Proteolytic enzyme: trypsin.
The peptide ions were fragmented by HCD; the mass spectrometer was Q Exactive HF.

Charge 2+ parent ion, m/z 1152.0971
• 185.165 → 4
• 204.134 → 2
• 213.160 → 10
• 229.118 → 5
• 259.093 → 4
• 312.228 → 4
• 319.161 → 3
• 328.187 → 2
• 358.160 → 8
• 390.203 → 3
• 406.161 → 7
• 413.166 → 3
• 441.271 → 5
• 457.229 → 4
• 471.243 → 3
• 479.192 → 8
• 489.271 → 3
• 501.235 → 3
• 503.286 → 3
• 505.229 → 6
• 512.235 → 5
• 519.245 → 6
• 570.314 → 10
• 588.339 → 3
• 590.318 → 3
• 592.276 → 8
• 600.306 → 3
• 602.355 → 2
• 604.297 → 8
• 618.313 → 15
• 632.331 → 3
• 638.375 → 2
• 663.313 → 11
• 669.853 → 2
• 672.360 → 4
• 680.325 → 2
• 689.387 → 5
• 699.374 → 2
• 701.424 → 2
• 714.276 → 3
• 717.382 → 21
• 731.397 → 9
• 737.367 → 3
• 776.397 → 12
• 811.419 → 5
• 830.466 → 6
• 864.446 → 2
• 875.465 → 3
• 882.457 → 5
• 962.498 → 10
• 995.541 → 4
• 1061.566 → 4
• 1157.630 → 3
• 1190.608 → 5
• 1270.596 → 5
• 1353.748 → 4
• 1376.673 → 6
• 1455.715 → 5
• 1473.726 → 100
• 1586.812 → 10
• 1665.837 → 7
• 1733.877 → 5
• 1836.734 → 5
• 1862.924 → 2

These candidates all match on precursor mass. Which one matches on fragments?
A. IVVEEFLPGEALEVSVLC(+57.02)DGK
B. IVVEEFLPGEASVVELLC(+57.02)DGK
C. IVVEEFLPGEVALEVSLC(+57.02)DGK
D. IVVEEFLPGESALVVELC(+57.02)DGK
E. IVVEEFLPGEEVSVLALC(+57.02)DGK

Option E, IVVEEFLPGEEVSVLALC(+57.02)DGK. Tally of matched b and y ions: 17 for A, 17 for B, 17 for C, 17 for D and 22 for E.

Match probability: 0.99
Assignments: y14 at 1473.726, b6 at 717.382, y7 at 776.397, y6 at 663.313, y15 at 1586.812, y9 at 962.498, b5 at 570.314, b2 at 213.160, y4 at 479.192, internal VEE at 358.160, y5 at 592.276, internal EEF at 406.161, y13 at 1376.673, b7 at 830.466, internal VEEF at 505.229, internal EEFL at 519.245, a6 at 689.387, internal VE at 229.118, y16 at 1733.877, b4 at 441.271, y11 at 1190.608, internal PGEEV at 512.235, y14-H2O at 1455.715, internal EE at 259.093, internal VVEE at 457.229, y10 at 1061.566, a2 at 185.165, b3 at 312.228, internal EFL at 390.203, y14 2+ at 737.367, internal PGEE at 413.166, y8 at 875.465, y3 at 319.161, y13-NH3 2+ at 680.325, internal VVE at 328.187, b6-H2O at 699.374, y17 at 1862.924, y2 at 204.134